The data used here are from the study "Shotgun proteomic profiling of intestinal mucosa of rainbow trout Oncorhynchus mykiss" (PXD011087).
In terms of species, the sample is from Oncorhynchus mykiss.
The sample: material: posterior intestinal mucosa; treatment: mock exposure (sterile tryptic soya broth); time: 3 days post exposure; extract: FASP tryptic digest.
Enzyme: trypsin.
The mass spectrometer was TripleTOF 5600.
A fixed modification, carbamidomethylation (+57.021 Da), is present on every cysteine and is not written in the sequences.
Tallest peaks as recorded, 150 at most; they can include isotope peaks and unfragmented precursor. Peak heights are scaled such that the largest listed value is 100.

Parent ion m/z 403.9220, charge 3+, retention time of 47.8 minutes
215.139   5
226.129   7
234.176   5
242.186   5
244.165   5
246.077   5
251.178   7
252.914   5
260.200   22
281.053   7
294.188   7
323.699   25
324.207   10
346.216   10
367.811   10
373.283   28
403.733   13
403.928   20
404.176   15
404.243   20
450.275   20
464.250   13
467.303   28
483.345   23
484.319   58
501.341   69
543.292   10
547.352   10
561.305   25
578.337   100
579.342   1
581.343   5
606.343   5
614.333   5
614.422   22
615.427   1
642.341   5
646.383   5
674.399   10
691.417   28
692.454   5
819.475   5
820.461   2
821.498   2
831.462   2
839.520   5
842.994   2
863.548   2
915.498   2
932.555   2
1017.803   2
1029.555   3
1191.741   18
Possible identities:
- EIKPQIQILK (prob. 65%)
- EIKPQIQLLK (prob. 35%)
Leucine and isoleucine cannot be told apart here.
Neutral mass: 1208.744 Da
Peak annotations (top candidate): 215.14 = a2, 226.13 = b4-NH3^2+, 242.19 = y2-H2O, 251.18 = y4^2+, 260.20 = y2, 346.22 = b6-H2O^2+, 373.28 = y3, 403.93 = precursor^3+, 450.28 = b4-H2O, 484.32 = y8^2+, 501.34 = y4, 578.34 = b5-H2O, 579.34 = b5-H2O M+1, 614.42 = y5, 615.43 = y5 M+1, 691.42 = b6-H2O, 819.48 = b7-H2O, 820.46 = b7-NH3, 839.52 = y7, 932.56 = b8-H2O